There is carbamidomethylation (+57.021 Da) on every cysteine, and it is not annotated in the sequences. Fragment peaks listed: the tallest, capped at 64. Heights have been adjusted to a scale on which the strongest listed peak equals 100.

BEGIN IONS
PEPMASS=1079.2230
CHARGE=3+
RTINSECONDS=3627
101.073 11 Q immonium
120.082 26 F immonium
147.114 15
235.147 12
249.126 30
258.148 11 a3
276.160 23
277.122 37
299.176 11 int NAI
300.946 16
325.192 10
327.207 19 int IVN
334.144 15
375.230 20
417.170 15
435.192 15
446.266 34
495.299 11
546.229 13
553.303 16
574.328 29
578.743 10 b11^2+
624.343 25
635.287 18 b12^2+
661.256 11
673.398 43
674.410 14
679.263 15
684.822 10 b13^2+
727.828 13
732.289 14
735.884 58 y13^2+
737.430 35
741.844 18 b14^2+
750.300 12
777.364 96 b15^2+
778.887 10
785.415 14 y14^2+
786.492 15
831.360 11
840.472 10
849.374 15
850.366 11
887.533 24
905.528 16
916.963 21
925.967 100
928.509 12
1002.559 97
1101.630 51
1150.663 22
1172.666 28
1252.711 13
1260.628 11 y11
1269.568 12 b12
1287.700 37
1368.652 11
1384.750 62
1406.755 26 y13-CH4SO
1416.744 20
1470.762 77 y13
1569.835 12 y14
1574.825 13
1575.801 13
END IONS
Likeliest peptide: VEGM[+15.9949]EAHGNSQIVNAIVPLANM[+15.9949]FGYATTLR - highly likely
Mods: oxidation on M4 and oxidation on M22
Molecular formula: C140H223N39O45S2
Calculated monoisotopic mass: 3234.5802 Da
Bonds covered: 8 of 29
Residues whose order the peaks leave open: V1-Q11, P18-L19, A20-R30

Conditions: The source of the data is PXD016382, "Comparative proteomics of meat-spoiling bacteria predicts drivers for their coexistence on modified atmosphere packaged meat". Experimental condition: material: bacterial cells; medium: meat simulation medium; time: exponential growth phase. Protease for the digest: trypsin. Instrument: Q Exactive HF-X (fragmentation by HCD).